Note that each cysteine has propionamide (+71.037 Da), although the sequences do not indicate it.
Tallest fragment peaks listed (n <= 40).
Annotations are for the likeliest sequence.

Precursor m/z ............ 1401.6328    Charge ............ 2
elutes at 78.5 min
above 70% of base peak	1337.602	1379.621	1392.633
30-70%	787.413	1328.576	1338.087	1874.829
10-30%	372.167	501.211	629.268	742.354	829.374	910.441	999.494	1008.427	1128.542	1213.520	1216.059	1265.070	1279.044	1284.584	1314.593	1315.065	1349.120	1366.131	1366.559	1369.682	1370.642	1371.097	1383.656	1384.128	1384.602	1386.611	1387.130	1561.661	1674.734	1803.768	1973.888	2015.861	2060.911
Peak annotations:
1392.633	prec-H2O^2+
787.413	y7
1328.576	b23^2+
1874.829	y16
2015.861	b17
1279.044	b22^2+
742.354	b6
629.268	b5
2060.911	y18
910.441	b8-H2O
1366.131	y23^2+
1674.734	y14
1284.584	y22^2+
1213.520	b21^2+
1128.542	b10
501.211	b4
999.494	b9
1803.768	y15
372.167	b3
829.374	b7
1561.661	y13
1008.427	b17^2+
1973.888	y17
1216.059	y21^2+
Rank 1: AYHEQLSVAEITNACFEPANQMVK + a potassium ion in place of a proton (+37.956 Da) (site open) [probable]

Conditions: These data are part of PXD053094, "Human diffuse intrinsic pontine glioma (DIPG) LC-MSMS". Origin (species): Homo sapiens. Recorded for this sample: material: anti-Flag immunoprecipitate from whole-cell lysate; extract: Flag affinity pull-down, SDS-PAGE gel bands. Peptides were generated by digestion with trypsin. For these measurements the instrument was Q Exactive HF and fragmentation was done by HCD.